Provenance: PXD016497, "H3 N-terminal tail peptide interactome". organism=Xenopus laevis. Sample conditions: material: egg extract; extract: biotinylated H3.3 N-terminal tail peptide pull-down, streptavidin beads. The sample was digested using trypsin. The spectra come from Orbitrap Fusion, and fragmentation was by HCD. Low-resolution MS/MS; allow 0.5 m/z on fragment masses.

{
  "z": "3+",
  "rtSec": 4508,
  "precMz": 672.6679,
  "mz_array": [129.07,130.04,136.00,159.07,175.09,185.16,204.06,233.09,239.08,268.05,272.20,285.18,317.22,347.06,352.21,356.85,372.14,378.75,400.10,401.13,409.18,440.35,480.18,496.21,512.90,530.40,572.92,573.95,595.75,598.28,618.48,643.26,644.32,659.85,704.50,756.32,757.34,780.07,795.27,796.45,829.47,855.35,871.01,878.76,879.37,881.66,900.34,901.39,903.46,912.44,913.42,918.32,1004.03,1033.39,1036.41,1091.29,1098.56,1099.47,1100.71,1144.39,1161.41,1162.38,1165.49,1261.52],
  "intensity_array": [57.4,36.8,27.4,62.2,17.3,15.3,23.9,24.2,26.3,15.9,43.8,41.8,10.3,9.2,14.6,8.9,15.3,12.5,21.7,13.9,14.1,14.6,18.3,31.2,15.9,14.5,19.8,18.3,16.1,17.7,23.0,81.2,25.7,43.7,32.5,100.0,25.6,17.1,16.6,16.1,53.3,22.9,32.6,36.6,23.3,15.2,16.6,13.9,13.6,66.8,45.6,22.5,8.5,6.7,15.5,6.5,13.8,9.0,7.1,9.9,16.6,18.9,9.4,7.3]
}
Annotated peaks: y(1) at 175.09; y(2) at 272.20; y(3) at 409.18; y(4) at 496.21; y(5) at 643.26; y(6) at 756.32; y(6)++ at 378.75; y(7) at 855.35; y(8) at 912.44; y(9) at 1098.56; b(2) at 285.18; b(3) at 400.10; b(8) at 918.32; b(10) at 1161.41; b(8)-H2O at 900.34; b(10)-NH3 at 1144.39; b(14)-H2O++ at 795.27; a(3) at 372.14; immonium W at 159.07; y(5) 13C at 644.32; y(6) 13C at 757.34; y(8) 13C at 913.42; y(9) 13C at 1099.47
Rank 1: FHDFLGNSWGVLFSHPR
Conf.: 0.99
PTMs: none | Elemental formula: C96H130N26O23 | Calculated mass: 2014.9802 Da | Explained intensity: 47% | Cleavages seen: 11 of 16 | Source protein: Peroxiredoxin-6 (prdx6.S, Q7SYQ4) | Precursor neutral mass: 2014.982 Da